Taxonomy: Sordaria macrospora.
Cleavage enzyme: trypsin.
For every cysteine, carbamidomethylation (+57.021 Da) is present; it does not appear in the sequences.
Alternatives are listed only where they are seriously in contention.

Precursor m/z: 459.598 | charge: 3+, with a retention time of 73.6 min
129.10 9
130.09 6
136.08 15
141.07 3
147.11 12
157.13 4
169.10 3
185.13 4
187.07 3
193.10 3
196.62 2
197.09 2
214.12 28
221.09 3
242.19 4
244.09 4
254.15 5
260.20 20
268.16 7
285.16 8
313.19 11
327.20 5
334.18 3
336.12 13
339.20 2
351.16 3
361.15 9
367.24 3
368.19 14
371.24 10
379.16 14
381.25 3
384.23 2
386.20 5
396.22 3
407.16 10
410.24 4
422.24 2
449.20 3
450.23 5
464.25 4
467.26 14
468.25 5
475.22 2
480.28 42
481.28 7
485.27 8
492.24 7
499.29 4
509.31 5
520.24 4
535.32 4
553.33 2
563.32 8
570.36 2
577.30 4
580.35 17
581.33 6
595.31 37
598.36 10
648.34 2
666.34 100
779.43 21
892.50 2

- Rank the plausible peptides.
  {"VNVATLIADGYLK": "99%"}

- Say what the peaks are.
  129.10: y1-18; 130.09: y1-17; 136.08: imm. Y; 147.11: y1; 157.13: internal-IA-28; 185.13: internal-IA; 187.07: internal-AD; 193.10: internal-GY-28; 197.09: b2-17; 214.12: b2; 221.09: internal-GY; 242.19: y2-18; 244.09: internal-ADG; 260.20: y2; 285.16: internal-NVA; 313.19: b3; 334.18: internal-GYL; 336.12: internal-DGY; 384.23: b4; 386.20: internal-NVAT; 407.16: internal-ADGY; 449.20: internal-DGYL; 467.26: b5-18; 468.25: b5-17; 480.28: y4; 485.27: b5; 570.36: a6; 577.30: y5-18; 580.35: b6-18; 581.33: b6-17; 595.31: y5; 598.36: b6; 648.34: y6-18; 666.34: y6; 779.43: y7

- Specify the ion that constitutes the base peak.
  The ion y6 accounts for m/z 666.34: the last 6 residues (ADGYLK), charge 1+.

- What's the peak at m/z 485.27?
  The peak at m/z 485.27 belongs to b5, i.e. the first 5 residues (VNVAT), charge 1+.